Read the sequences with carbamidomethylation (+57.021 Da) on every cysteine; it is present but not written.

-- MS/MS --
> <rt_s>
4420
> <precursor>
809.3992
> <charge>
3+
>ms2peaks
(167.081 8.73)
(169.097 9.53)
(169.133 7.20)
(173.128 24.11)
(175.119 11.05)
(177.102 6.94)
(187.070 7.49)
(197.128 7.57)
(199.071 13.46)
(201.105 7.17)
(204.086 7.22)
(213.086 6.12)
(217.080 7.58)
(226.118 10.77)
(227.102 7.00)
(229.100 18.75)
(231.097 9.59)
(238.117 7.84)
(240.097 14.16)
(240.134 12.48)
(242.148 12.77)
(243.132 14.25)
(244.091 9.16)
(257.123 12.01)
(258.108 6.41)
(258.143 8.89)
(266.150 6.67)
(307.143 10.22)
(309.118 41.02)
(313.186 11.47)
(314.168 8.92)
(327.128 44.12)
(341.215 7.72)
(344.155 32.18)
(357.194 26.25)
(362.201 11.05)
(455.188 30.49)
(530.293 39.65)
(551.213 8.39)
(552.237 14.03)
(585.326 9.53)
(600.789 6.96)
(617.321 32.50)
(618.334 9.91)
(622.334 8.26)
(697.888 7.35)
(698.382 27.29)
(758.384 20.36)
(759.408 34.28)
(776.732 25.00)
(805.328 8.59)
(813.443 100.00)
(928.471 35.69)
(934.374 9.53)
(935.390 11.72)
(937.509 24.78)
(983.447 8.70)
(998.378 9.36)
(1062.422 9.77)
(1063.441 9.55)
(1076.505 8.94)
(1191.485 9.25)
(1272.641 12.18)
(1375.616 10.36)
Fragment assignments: y3 362.20 | y5 530.29 | y6 617.32 | y8 813.44 | y9 928.47 | b2 199.07 | b3 327.13 | b4 455.19 | b5 552.24 | b20²⁺ 1076.51 | y2-NH3 258.14 | y7-H2O 698.38 | y12-NH3²⁺ 618.33 | y15-H3PO4²⁺ 759.41 | y18-H3PO4²⁺ 937.51 | b3-H2O 309.12 | b12-H3PO4 1272.64 | b14-H3PO4²⁺ 758.38 | prec-H3PO4³⁺ 776.73 | internal PA 169.10 | internal PV-CO 169.13 | internal PV 197.13 | internal PM-CO 201.11 | internal DP 213.09 | internal QP 226.12 | internal PM 229.10 | internal QQ 257.12 | internal SQQ 344.16 | internal PMK 357.19
Rank 1: [-17.0265]-QSQQPMKPVS[+79.9663]PVKDPVSPASQK
Confidence: 99%
Lower-ranked matches: -
Mods: cyclisation to pyroglutamate on the N-terminus and phosphorylation on S10
Precursor error: +1.9 ppm
Matched intensity: 66%
Backbone bonds with an ion: 10 of 21
Precursor neutral mass: 2425.176 Da
Order not fixed by the main ion series: Q1-S2, M6-K13, P15-V16, P18-A19, Q21-K22

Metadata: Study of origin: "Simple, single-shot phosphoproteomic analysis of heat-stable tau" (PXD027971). Species in the dataset: Macaca mulatta and Rattus norvegicus. The sample: material: dorsolateral prefrontal cortex; time: 19.5 years of age; age group: aged, low tau phosphorylation; extract: heat-stable fraction, TiO2 phosphopeptide enrichment. Proteins were proteolysed with trypsin. The data come from Q Exactive.